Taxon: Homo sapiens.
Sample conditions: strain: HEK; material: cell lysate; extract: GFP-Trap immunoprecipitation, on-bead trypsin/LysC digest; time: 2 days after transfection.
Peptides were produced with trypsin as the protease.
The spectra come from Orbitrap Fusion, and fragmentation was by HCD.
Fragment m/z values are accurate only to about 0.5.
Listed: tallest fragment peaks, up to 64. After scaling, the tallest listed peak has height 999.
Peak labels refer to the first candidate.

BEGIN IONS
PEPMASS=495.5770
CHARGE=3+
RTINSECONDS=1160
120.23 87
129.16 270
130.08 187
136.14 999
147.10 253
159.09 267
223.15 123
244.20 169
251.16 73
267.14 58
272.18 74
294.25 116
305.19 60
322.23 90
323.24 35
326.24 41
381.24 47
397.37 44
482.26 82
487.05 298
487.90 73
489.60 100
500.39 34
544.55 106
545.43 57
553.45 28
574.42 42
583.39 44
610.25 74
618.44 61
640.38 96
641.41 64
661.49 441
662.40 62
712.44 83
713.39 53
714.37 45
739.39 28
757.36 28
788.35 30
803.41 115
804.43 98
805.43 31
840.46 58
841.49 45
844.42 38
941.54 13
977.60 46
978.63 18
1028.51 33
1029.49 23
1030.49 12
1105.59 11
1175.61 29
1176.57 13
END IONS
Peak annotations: 136.14 = immonium Y, 661.49 = y11++, 487.05 = b8++, 129.16 = y1-H2O+, 147.10 = y1+, 223.15 = a2+, 294.25 = y2+, 544.55 = y9-H2O++, 120.23 = immonium F, 712.44 = y6+, 251.16 = b2+, 840.46 = y7+, 977.60 = y8+, 583.39 = y5+, 553.45 = y9++, 978.63 = y8+ M+1, 1105.59 = y9+
Hits:
1) YSEQHKEAAFFK [0.99]
Modifications: none
Chemical formula: C69H97N17O20
Mass error: -0.3 ppm
Bonds covered: 10 of 11
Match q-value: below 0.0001
Protein: Armadillo-like helical domain-containing protein 3 (ARMH3, Q5T2E6)
Residues: 646-657
Species: Homo sapiens
Order not shown by the fragments: A9-F10